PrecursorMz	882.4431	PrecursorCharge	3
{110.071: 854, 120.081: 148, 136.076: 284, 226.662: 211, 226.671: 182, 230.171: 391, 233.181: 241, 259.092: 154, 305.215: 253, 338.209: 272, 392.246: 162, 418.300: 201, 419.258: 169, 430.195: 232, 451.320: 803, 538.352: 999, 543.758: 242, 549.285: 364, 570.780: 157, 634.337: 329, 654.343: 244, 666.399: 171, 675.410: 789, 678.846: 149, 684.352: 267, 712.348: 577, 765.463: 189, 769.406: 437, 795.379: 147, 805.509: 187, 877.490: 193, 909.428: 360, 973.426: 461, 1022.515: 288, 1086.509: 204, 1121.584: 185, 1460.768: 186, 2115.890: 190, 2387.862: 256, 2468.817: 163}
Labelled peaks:
- y1 +K[TMTpro], 451.32
- y2 +S, 538.35
- y3 +H, 675.41
- y3^2, 338.21
- y10, 1460.77
- b2 +[TMTpro]-DE, 549.29
- b3 +Y, 712.35
- b5 +M[Oxidation]N, 973.43
- b6 +L, 1086.51
- b4-64, 795.38
- b5-64, 909.43
- b6-64, 1022.52
- b7-64, 1121.58
- a1, 392.25
- a3, 684.35
- int EE, 259.09
- H immonium, 110.07
- Y immonium, 136.08
- cleaved tag, 305.22
Best hit: [TMTpro]-DEYM[Oxidation]NLVLDDAEEIHSK[TMTpro], probability 0.99
Modified residues: a TMTpro tag on the N-terminus, oxidation on M4 and a TMTpro tag on K17
Calculated monoisotopic mass: 2644.3187 Da
Intensity explained: 62%
Backbone bonds with an ion: 8 of 16
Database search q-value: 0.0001
Cleavage: one end was not made by the enzyme
Order taken from the database: D1-E2, M4-N5, L8-I14

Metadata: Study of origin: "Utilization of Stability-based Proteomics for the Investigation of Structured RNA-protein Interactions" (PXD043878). This sample is of Homo sapiens origin. Conditions of this sample: strain: LNCaP; material: nuclear lysate. The protease used was trypsin. Precursors were fragmented using HCD; instrument: Orbitrap Exploris 480.